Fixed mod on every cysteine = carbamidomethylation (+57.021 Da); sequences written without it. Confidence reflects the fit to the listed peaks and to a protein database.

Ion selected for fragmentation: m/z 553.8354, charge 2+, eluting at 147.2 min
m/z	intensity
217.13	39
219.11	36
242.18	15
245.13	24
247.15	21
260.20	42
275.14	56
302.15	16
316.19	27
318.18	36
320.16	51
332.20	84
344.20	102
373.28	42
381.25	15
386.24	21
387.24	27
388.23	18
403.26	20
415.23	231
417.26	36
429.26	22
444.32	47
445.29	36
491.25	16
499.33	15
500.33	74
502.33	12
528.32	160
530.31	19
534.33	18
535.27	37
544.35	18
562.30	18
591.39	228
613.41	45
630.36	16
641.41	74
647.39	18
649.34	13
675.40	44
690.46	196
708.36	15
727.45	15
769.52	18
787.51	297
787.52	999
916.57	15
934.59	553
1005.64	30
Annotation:
260.20,y2 +LK
373.28,y3 +L
444.32,y4 +A
591.39,y5 +F
690.46,y6 +V
787.51,y7 +P
934.59,y8 +F
1005.64,y9 +A
320.16,b3 +TAF
302.15,b3-H2O
332.20,FAL internal
344.20,FPV internal
415.23,AFPV internal
528.32,PVFAL internal
First choice: TAFPVFALLK (50%); else TAFPVFALIK (50%)
Neutral mass: 1105.656 Da

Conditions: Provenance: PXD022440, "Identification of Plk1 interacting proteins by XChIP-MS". Organism of origin: Xenopus laevis. Sample conditions: material: chromatin immunoprecipitate from sperm nuclei replicated in egg extract; extract: formaldehyde cross-linked chromatin immunoprecipitation, in-gel tryptic digest. Peptides were produced with trypsin as the protease. Spectrometer: TripleTOF 4600.